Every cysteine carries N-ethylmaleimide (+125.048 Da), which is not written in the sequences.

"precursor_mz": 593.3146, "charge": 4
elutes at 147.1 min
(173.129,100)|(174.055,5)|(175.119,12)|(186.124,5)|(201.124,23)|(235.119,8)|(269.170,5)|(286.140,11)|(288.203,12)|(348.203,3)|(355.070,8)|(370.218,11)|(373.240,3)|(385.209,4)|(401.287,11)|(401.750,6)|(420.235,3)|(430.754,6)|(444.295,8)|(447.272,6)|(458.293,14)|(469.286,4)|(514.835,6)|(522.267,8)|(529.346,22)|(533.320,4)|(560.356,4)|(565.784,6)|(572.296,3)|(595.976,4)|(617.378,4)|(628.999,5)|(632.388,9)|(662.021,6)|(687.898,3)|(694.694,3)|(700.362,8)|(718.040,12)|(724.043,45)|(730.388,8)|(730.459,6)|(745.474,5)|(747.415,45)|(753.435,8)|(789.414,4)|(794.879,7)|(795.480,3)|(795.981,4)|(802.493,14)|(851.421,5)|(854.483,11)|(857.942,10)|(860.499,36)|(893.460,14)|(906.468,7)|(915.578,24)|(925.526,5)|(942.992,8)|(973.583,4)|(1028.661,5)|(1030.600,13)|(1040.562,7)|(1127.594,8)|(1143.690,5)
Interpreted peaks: y2 +NK(+8.01) at 269.17, y3 +T at 370.22, y4 +V at 469.29, y7 +GNL at 753.44, y8 +T at 854.48, y9 +W at 1040.56, y10 +S at 1127.59, y14²⁺ at 789.41, y15²⁺ +H at 857.94, y15³⁺ at 572.30, y16²⁺ +A at 893.46, y16³⁺ at 595.98, y17²⁺ +V at 942.99, y17³⁺ at 629.00, y18³⁺ +V at 662.02, y19³⁺ +D at 700.36, y20³⁺ +A at 724.04, b2 +SL at 201.12, a2 at 173.13, int(ADV) at 286.14, int(ADVV) at 385.21
Peptide call: SLADVVAHEIAHSWTGNLVTNK(+8.01)
Probability: 0.99
PTMs: a heavy SILAC label on K22
Share of listed intensity explained: 44%
Bond coverage: 14 of 21
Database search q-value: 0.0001
Neutral mass: 2369.229 Da
Order not fixed by the main ion series: S1-L2, E9-H12, G16-L18, N21-K22

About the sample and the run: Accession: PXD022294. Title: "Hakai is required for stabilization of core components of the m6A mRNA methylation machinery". Taxonomy: Drosophila melanogaster. The sample: strain: S2R+; material: cells; silac mix: Hakai knockdown (heavy) vs lacZ control knockdown (light), forward. The digestion used trypsin. Setup: Q Exactive Plus, HCD.